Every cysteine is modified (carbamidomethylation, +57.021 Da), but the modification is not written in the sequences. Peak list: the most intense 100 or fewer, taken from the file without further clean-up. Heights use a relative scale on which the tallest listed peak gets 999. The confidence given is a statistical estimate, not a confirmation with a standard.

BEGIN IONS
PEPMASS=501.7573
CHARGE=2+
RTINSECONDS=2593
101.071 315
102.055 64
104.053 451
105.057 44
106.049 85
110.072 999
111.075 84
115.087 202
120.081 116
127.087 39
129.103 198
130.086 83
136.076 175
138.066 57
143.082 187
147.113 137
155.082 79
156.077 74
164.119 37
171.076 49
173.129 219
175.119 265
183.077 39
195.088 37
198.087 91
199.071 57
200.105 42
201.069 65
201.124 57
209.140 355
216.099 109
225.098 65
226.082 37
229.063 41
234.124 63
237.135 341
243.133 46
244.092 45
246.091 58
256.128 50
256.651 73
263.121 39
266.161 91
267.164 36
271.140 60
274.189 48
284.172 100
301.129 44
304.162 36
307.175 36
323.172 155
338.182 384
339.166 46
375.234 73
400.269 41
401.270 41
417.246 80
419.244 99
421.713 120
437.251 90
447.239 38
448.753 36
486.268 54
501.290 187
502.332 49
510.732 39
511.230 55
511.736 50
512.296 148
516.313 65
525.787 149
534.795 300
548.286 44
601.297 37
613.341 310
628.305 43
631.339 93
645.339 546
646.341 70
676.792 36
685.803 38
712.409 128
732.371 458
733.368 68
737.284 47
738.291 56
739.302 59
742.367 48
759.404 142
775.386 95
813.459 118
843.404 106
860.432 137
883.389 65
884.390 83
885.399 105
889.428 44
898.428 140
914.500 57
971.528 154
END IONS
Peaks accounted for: 101.07 [Q immonium] | 102.06 [E immonium] | 104.05 [M immonium] | 105.06 [M immonium isotope] | 115.09 [a2] | 143.08 [b2] | 175.12 [y1] | 271.14 [b3] | 323.17 [y5 2+] | 419.24 [y3] | 421.71 [y7-H2O 2+] | 548.29 [y4] | 645.34 [y5] | 646.34 [y5 isotope] | 732.37 [y6] | 733.37 [y6 isotope] | 843.40 [y7-NH3] | 860.43 [y7]
Possible peptides:
- AAQSPEMIR: 99%
Formula: C41H71N13O14S
Share of listed intensity explained: 29%
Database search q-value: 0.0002
Measured neutral mass: 1001.500 Da
Order taken from the database: M7-I8

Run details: Peptides were generated by digestion with trypsin. Precursors were fragmented using HCD.